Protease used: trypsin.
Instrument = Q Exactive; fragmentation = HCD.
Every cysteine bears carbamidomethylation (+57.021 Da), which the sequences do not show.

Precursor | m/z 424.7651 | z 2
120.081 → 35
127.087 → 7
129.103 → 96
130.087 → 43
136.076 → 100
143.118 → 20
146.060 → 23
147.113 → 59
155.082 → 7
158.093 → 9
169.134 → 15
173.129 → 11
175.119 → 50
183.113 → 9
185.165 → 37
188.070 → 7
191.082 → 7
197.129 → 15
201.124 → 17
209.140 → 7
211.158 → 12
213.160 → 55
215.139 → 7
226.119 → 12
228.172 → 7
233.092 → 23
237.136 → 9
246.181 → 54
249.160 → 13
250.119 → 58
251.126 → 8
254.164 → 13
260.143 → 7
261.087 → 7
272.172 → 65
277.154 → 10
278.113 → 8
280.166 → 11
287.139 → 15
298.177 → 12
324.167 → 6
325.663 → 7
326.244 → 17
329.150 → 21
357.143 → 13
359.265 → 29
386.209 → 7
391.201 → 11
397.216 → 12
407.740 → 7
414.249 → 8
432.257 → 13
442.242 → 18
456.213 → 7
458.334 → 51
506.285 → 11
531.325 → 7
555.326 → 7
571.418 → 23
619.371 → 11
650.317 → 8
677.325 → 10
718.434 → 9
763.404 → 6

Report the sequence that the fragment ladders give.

In neutral form, the 2+ precursor at m/z 424.7651 has a mass of 847.516 Da.

In the y series, reading runs from the C-terminus and begins at water plus a proton (19.018):
y1 147.113: +128.095 = K
y2 246.181: +99.068 = V
y3 359.265: +113.084 = L/I
y4 458.334: +99.069 = V
y5 571.418: +113.084 = L/I
How far from the last y ion to MH+? 277.10 = a gap, perhaps N + Y

b-ion ladder, read starting at the N-terminus, from a single proton (1.007):
b2 278.113: +277.106 = a gap, perhaps N + Y
b3 391.201: +113.088 = L/I

Together the steps give [277.106]LVLVK, with each open stretch written as its mass. L is written for L/I.

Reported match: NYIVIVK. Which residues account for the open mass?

Gap 277.106 -> NY (277.106)
Calculated mass 847.517 Da; observed 847.516 Da.

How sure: 0.98
Peak identities: y1 at 147.113; y2 at 246.181; y3 at 359.265; y4 at 458.334; y5 at 571.418; b2 at 278.113; b3 at 391.201; y1-18 at 129.103; y1-17 at 130.087; y2-18 at 228.172; b2-17 at 261.087; a2 at 250.119; internal IVI at 326.244; immonium Y at 136.076